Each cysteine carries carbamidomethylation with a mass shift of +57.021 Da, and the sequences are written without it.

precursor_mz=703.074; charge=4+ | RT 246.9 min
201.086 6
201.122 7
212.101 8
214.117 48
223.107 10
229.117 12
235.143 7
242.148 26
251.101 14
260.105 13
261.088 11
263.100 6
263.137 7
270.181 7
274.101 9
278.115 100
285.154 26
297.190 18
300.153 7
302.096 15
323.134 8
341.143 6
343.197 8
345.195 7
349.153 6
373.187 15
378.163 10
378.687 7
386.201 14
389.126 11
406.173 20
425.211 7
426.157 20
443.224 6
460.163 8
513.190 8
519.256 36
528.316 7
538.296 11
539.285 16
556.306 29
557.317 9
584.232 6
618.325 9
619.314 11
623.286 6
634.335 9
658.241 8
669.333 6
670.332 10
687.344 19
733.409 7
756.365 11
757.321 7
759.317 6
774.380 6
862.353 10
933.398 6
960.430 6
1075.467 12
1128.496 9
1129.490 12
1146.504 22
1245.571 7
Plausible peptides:
  NVATGLMSADDAVEAASYFDYVIGAMQ (99%)
Molecular formula: C122H185N29O43S2; Monoisotopic mass: 2808.2622 Da; Explained intensity: 74%; Bond coverage: 15 of 26; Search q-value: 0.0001
Assigned peaks: 201.086 (int EA), 201.122 (int VE-CO), 214.117 (b2), 223.107 (int SY-CO), 229.117 (int VE), 235.143 (int YV-CO), 242.148 (int IGA), 251.101 (int SY), 260.105 (y2-H2O), 261.088 (y2-NH3), 263.100 (int FD), 263.137 (int YV), 270.181 (int VIG), 274.101 (int SAD), 278.115 (y2), 285.154 (b3), 300.153 (int AVE), 302.096 (int ADD), 343.197 (int ATGL), 349.153 (y3), 373.187 (int IGAM), 378.163 (int DYV), 386.201 (b4), 389.126 (int SADD), 406.173 (y4), 425.211 (b5-H2O), 443.224 (b5), 519.256 (y5), 538.296 (b6-H2O), 556.306 (b6), 618.325 (y6), 669.333 (b7-H2O), 687.344 (b7), 756.365 (b8-H2O), 774.380 (b8), 1075.467 (b11), 1128.496 (b12-H2O), 1129.490 (b12-H2O iso1), 1146.504 (b12), 1245.571 (b13)

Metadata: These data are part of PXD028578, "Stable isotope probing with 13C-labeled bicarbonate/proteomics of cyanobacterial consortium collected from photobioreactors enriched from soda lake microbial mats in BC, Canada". Experimental condition: organism: cyanobacterial consortium (Candidatus Phormidium alkaliphilum with heterotrophic bacteria); material: cell pellet; treatment: 13C-bicarbonate (2% 13C); setting: stirred photobioreactor, 16:8 h light:dark. The protease here was trypsin. The fragmentation method was HCD, and the measurements were made on Q Exactive.